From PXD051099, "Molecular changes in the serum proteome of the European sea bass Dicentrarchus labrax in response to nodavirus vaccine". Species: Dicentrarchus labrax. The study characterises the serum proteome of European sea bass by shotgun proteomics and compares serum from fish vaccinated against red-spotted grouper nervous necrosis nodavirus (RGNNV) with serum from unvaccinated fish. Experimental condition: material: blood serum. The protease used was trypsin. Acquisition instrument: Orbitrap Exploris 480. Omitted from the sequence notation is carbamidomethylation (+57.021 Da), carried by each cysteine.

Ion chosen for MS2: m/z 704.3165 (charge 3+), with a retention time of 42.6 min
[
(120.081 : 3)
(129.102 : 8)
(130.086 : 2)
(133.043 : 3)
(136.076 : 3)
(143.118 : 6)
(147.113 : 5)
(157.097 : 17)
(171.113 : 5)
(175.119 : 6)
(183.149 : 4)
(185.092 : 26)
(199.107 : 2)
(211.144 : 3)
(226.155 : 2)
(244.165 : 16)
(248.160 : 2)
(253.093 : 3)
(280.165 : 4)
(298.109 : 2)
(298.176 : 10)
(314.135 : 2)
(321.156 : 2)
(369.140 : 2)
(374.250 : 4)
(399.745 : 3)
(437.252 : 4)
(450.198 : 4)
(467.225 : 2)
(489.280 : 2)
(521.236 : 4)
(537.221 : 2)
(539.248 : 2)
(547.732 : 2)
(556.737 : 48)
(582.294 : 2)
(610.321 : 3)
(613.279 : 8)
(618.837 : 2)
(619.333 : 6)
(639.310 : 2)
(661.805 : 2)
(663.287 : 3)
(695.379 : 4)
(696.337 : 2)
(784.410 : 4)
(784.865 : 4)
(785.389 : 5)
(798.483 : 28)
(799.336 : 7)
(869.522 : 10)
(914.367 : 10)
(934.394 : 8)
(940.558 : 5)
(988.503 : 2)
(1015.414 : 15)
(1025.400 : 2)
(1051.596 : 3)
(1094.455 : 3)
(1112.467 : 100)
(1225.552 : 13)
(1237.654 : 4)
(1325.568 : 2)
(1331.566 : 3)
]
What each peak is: imm(F) (120.08); y1-H2O+ (129.10); y1-NH3+ (130.09); imm(C(cam)) (133.04); y1+ (147.11); y2-H2O+ (226.16); y2+ (244.17); y10++ (639.31); y13++ (784.87); b16++ (934.39); b12+ (1331.57)
Peptide call: [-17.0265]-QASCLGFSREPDFHHDPK
Reliability: strong, 90%
Chemical formula: C92H131N27O29S; Bond coverage: 5 of 17; Protein match: Apolipoprotein M (LOC127358085, A0A8P4G5L4); Protein's organism: Dicentrarchus labrax; Observed mass: 2109.928 Da; Residues the ladder does not order: Q1-L5, G6-S8, R9-D12, F13-D16